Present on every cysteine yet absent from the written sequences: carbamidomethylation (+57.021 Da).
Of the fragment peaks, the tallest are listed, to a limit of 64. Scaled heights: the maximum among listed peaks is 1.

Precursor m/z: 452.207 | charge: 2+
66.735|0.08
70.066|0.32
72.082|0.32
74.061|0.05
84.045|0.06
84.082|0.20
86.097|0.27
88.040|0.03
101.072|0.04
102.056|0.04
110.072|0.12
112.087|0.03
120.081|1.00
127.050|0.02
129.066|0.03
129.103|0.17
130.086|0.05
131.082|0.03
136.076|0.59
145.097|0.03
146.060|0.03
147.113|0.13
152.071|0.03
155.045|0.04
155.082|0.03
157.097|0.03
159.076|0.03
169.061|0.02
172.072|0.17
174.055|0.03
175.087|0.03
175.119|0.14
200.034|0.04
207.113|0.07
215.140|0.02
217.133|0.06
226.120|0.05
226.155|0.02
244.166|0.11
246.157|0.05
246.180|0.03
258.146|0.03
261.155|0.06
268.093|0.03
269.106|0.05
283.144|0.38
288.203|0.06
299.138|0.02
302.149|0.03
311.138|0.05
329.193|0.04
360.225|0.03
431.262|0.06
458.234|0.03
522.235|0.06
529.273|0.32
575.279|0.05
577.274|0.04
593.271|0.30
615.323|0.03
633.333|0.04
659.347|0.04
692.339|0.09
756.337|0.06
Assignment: FYAEM[+15.9949]AR
P(correct): 0.99
Other candidates: none
Modified residues: oxidation on M5; Theoretical neutral mass: 902.3956 Da; Intensity explained: 50%; Bonds covered: 5 of 6; Protein: Adenylosuccinate lyase (Pden_4463, A1BAI3); Position in protein: 160-166; Protein's organism: Paracoccus denitrificans; Neutral mass: 902.399 Da; Order not shown by the fragments: E4-M5
Fragment assignments: 84.045: immonium E-H2O, 102.056: immonium E, 112.087: immonium R-NH3, 120.081: immonium F, 136.076: immonium Y, 175.119: y1+, 246.157: y2+, 283.144: a2+, 311.138: b2+, 329.193: y3-CH4SO+, 458.234: y4-CH4SO+, 522.235: y4+, 529.273: y5-CH4SO+, 593.271: y5+, 692.339: y6-CH4SO+, 756.337: y6+

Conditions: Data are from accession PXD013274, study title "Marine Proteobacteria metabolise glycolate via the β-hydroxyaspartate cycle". In terms of species, the sample is from Paracoccus denitrificans PD1222. Sample details: strain: PD1222; material: cells; time: mid-exponential phase; extract: SDS lysate, tryptic peptides (SP3). Proteins were cut into peptides with trypsin. The measurements were made on Q Exactive.